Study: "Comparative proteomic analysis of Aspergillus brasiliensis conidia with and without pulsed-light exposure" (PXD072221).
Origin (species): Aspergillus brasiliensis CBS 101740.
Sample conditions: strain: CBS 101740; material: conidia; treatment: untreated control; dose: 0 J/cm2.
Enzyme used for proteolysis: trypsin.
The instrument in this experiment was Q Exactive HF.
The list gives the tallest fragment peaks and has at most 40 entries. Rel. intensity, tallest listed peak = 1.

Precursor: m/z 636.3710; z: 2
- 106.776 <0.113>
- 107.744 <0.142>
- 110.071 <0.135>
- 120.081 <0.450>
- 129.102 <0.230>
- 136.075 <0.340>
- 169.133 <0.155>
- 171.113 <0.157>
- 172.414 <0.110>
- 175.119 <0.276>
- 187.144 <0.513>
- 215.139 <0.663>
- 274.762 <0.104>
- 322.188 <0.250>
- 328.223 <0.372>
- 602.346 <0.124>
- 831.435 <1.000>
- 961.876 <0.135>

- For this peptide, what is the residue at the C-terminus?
  R = arginine.

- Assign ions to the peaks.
  120.081 immonium F
175.119 y1
187.144 a2
215.139 b2
322.188 y2
328.223 b3
831.435 y7

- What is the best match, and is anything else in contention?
  1) TLLLPLSPDFR | 0.99

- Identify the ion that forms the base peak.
  Peak m/z 831.435 -> y7: the last 7 residues (PLSPDFR), charge 1+.

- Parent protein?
  Cwf19-like C-terminal domain-containing protein (ASPBRDRAFT_25238, A0A1L9V0U4), residues 498 to 508.